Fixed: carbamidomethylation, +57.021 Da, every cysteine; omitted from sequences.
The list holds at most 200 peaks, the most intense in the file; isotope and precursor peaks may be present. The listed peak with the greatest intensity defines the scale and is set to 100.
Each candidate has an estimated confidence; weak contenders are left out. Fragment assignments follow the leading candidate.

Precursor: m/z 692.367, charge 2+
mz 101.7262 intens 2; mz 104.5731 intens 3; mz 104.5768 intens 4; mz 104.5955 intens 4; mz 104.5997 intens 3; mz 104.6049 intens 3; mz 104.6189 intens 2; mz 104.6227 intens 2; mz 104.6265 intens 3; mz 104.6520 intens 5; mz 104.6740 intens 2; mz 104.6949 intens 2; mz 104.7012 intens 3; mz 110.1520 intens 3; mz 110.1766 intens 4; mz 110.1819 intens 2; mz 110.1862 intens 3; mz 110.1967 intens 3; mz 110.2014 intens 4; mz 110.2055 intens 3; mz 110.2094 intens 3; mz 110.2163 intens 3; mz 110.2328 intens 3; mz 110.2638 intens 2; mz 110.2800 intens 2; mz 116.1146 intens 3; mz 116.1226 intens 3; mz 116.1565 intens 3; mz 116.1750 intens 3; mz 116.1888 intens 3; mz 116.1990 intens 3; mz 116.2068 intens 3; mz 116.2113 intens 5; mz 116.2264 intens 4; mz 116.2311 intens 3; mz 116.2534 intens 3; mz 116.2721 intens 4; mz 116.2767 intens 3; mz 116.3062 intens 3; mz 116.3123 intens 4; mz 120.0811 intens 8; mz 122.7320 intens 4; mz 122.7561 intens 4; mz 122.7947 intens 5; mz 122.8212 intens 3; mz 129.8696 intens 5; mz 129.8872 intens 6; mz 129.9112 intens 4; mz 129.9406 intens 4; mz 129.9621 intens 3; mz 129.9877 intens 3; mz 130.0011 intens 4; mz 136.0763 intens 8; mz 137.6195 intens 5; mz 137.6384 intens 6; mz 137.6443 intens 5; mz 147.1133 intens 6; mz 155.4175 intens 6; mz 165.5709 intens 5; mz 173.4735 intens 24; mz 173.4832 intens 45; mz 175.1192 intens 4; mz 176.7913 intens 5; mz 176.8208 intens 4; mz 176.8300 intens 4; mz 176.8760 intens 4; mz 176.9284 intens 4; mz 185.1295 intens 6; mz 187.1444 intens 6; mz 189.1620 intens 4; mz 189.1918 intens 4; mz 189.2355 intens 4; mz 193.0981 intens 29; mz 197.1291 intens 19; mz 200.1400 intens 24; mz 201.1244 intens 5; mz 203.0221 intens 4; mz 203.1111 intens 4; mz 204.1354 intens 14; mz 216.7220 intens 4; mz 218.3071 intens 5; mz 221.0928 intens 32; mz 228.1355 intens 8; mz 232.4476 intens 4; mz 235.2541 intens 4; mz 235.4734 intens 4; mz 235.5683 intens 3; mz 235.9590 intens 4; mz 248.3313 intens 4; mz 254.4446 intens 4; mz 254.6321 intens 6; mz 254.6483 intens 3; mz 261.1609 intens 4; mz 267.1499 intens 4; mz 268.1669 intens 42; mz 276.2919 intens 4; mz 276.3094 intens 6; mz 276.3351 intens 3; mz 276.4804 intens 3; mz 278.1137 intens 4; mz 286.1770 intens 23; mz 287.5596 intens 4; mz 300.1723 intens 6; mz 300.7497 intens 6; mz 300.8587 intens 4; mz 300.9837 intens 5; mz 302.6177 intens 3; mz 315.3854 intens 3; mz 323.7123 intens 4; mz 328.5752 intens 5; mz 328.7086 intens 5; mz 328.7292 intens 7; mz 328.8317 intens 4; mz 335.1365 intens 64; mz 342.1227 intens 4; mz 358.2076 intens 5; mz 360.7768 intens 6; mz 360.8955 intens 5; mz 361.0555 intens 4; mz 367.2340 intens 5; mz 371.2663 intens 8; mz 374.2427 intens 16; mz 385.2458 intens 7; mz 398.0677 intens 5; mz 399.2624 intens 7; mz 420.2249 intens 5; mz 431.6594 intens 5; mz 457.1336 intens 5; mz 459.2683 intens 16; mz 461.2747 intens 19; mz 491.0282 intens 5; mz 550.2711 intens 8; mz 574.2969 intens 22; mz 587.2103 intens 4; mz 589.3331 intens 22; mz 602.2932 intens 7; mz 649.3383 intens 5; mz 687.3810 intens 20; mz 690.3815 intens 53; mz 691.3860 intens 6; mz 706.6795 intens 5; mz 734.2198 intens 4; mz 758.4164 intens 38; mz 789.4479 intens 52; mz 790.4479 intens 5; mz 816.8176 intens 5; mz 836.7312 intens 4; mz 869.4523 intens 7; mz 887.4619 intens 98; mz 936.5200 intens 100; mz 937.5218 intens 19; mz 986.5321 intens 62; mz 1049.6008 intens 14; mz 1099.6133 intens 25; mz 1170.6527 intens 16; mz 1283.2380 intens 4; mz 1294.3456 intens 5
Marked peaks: 147.11: y1 | 204.14: y2 | 374.24: y4 | 461.27: y5 | 589.33: y7 | 690.38: y8 | 789.45: y9 | 936.52: y10 | 1049.60: y11 | 221.09: b2 | 335.14: b3 | 193.10: a2 | 228.14: int(GIG) | 120.08: immonium F | 136.08: immonium Y | 691.39: y8 iso1 | 790.45: y9 iso1 | 937.52: y10 iso1
Top hit: GYNIFVTGASGIGK
Match probability: 99%
Modifications: none; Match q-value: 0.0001; Protein: endopeptidase La (DVU_1472, Q72C12); Neutral mass: 1382.719 Da; Order taken from the database: G1-Y2, G8-A9, G11-I12
Probably mixed in: LTALVEALDANVR (2+, m/z 692.89): 175.12: y1 | 286.18: b3 | 399.26: b4 | 459.27: y4 | 574.30: y5 | 687.38: y6 | 758.42: y7 | 887.46: y8 | 986.53: y9 | 1099.61: y10 | 1170.65: y11

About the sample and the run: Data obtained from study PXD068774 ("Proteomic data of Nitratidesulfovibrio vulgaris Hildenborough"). The material is from Nitratidesulfovibrio vulgaris str. Hildenborough. Proteins were digested with trypsin. Fragmentation by HCD; spectra measured on Orbitrap Fusion.